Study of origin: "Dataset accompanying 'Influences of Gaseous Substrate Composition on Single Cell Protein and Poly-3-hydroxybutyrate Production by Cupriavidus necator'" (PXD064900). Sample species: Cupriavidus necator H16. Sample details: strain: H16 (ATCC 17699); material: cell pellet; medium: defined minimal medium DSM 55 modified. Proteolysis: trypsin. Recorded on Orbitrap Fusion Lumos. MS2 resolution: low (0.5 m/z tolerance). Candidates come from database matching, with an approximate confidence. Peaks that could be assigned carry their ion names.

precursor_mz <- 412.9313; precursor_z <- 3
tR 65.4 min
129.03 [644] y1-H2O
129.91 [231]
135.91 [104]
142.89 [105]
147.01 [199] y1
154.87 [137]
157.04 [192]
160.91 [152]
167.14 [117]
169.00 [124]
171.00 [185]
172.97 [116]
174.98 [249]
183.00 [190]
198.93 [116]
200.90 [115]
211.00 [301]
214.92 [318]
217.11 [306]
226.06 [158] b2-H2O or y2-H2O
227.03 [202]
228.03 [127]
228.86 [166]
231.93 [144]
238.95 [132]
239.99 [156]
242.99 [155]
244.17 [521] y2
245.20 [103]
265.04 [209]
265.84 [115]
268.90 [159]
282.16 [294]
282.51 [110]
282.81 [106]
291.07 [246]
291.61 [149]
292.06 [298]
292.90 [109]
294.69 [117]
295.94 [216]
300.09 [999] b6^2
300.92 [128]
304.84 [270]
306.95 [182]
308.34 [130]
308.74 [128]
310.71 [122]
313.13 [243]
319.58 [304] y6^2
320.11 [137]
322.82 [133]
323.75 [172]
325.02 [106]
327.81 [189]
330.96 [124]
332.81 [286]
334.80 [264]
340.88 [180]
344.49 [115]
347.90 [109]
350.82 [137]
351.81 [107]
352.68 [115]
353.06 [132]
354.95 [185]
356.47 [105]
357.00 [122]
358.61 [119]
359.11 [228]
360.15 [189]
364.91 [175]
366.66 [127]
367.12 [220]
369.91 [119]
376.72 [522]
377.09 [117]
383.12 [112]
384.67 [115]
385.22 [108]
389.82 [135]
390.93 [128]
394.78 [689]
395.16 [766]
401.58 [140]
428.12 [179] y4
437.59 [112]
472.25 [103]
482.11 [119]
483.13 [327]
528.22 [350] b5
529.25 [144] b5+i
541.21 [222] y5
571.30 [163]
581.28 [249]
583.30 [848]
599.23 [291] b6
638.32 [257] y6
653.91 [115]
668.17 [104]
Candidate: SRVGKAPIALPK (prob. 99%)
PTMs: none | Error: +0.5 ppm | Bonds covered: 6 of 11 | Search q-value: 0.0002 | Protein match: Large ribosomal subunit protein uL6 (rplF, Q0K634) | Residues: 2-13 | Observed mass: 1235.772 Da